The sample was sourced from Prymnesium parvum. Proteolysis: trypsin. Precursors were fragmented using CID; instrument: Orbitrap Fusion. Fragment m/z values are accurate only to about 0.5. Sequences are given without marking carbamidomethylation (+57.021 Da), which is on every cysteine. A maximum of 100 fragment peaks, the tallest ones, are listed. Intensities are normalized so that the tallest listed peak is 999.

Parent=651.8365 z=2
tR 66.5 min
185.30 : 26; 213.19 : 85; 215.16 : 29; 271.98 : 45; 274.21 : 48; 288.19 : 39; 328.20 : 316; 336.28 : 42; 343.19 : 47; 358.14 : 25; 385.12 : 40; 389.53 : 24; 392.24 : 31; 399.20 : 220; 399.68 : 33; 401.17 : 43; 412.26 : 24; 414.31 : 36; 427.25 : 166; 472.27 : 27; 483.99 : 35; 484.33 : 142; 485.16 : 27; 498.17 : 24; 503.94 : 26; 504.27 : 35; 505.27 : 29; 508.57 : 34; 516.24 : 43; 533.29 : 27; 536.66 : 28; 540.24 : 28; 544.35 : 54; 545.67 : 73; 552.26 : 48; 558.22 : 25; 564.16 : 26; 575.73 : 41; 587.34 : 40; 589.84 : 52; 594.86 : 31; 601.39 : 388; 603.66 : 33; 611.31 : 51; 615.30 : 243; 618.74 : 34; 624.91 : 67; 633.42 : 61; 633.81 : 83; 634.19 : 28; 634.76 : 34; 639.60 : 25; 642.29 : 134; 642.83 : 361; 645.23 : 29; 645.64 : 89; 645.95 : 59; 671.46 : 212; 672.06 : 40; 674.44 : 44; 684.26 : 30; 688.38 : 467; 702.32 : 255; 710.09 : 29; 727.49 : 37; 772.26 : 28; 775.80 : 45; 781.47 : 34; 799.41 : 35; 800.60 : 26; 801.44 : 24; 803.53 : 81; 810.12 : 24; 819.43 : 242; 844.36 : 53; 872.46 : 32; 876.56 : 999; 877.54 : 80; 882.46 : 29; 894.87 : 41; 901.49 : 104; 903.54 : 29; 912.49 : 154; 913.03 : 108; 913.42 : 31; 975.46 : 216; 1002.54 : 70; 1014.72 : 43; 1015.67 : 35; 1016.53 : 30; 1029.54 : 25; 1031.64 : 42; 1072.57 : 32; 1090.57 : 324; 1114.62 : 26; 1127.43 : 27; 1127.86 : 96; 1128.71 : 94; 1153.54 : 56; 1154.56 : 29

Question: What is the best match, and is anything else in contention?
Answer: LVDVGMSPTEVR, probability 0.99

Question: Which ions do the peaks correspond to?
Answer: 213.19 (b2), 274.21 (y2), 328.20 (b3), 399.20 (a4), 427.25 (b4), 484.33 (b5), 485.16 (b5+i), 504.27 (y4), 601.39 (y5), 615.30 (b6), 642.83 (parent-H2O^2), 671.46 (y6-NH3), 688.38 (y6), 702.32 (b7), 781.47 (b8-H2O), 799.41 (b8), 819.43 (y7), 876.56 (y8), 877.54 (y8+i), 882.46 (b9-H2O), 975.46 (y9), 1029.54 (b10), 1072.57 (y10-H2O), 1090.57 (y10)

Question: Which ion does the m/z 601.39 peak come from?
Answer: The ion observed at m/z 601.39 is y5. It represents the last 5 residues (PTEVR), charge 1+.

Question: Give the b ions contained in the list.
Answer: b2, b3, b4, b5, b6, b7, b8 and b10.

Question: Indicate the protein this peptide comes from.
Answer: formate--tetrahydrofolate ligase (AB1Y20_009274, A0AB34K080), residues 270 to 281.

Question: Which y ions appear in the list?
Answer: y2, y4, y5, y6, y7, y8, y9 and y10.